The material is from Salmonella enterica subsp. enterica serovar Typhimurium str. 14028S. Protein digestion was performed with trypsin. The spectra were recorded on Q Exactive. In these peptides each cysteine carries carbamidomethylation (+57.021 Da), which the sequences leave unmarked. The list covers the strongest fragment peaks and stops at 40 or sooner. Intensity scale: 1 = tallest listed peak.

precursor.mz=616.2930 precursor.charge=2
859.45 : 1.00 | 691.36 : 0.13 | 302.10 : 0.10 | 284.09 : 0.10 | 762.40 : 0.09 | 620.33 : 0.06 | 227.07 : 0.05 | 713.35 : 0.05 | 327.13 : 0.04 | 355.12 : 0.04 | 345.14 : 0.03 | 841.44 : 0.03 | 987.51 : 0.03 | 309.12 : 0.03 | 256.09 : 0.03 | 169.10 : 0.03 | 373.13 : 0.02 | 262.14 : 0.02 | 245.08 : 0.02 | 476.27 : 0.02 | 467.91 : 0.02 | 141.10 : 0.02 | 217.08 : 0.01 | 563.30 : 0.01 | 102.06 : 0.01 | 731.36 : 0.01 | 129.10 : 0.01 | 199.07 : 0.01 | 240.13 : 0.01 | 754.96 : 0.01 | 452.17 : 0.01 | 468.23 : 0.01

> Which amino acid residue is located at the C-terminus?
The residue is lysine (K).

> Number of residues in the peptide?
The peptide has 13 residues.

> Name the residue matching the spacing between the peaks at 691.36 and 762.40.
A residue mass of 71.04, that of alanine (A), matches the observed gap of 71.04.

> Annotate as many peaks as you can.
262.14 y2+ +DK, 476.27 y4+ +TL, 563.30 y5+ +S, 620.33 y6+ +G, 691.36 y7+ +A, 762.40 y8+ +A, 859.45 y9+ +P, 987.51 y11+ +GA, 245.08 b2+ +ED, 302.10 b3+ +G, 373.13 b4+ +A, 129.10 y1-H2O+, 841.44 y9-H2O+, 227.07 b2-H2O+, 284.09 b3-H2O+, 355.12 b4-H2O+, 452.17 b5-H2O+, 102.06 a1+, 217.08 a2+, 345.14 a4+, 141.10 int. AP-CO, 169.10 int. AP, 240.13 int. APA

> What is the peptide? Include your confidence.
#1 EDGAPAAGSTLDK [confident, 99%]

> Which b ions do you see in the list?
b2, b3 and b4.

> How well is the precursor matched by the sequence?
With a calculated m/z of 616.2937, the error comes to -1.1 ppm.

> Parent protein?
Glutamate/aspartate import solute-binding protein (gltI, Q9ZF60, Salmonella typhimurium), residues 23 to 35 (not unique: other genes encoding it, 13).